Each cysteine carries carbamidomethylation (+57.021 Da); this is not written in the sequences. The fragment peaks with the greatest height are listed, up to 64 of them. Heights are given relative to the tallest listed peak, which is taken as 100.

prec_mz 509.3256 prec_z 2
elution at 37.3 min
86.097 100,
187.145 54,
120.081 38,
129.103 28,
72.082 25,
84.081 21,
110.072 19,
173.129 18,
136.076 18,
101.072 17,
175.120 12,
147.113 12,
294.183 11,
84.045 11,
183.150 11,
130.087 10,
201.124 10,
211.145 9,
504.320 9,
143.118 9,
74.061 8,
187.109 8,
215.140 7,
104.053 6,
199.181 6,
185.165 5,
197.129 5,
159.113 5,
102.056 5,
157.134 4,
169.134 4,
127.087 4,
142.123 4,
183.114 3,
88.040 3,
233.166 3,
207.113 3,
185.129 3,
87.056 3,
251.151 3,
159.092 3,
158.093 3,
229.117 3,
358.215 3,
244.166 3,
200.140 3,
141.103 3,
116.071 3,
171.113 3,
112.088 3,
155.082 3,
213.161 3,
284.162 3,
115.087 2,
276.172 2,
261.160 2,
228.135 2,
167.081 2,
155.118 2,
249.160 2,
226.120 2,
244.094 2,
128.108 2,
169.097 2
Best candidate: TISVLPIFK, 0.98
Theoretical neutral mass: 1016.6270 Da
Precursor mass error: +9.5 ppm
Share of listed intensity explained: 70%
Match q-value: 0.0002
Protein match: NHL repeat-containing protein 2 (NHLRC2, H0VQI6)
Residues: 565-573
Protein's organism: Cavia porcellus
Fragment ions: {"86.097": "immonium L/I", "187.145": "a2+", "120.081": "immonium F", "129.103": "y1-H2O+", "72.082": "immonium V", "84.081": "immonium K-NH3", "173.129": "int(IS-CO)", "147.113": "y1+", "294.183": "y2+", "183.150": "int(LP-CO)", "130.087": "y1-NH3+", "201.124": "int(IS)", "211.145": "int(LP)", "504.320": "y4+", "74.061": "a1+", "187.109": "int(SV)", "215.140": "b2+", "185.165": "int(VL-CO)", "197.129": "b2-H2O+", "159.113": "int(SV-CO)", "183.114": "int(IS-H2O)", "233.166": "int(IF-CO)", "358.215": "int(PIF)", "213.161": "int(VL)", "284.162": "b3-H2O+", "276.172": "y2-H2O+", "261.160": "int(IF)", "169.097": "int(SV-H2O)"}

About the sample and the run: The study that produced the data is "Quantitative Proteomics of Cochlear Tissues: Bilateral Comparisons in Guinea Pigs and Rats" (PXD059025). Species listed for the study: Rattus norvegicus and Cavia porcellus. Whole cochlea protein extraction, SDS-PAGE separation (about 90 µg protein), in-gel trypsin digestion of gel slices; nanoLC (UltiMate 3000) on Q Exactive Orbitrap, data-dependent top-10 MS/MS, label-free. Sample details: run type: fraction series; material: cochlea (whole tissue); health: healthy; extract: SDS-PAGE in-gel trypsin digest; fraction: gel slice 4. Proteins were proteolysed with trypsin. Instrument: Q Exactive; fragmentation: HCD.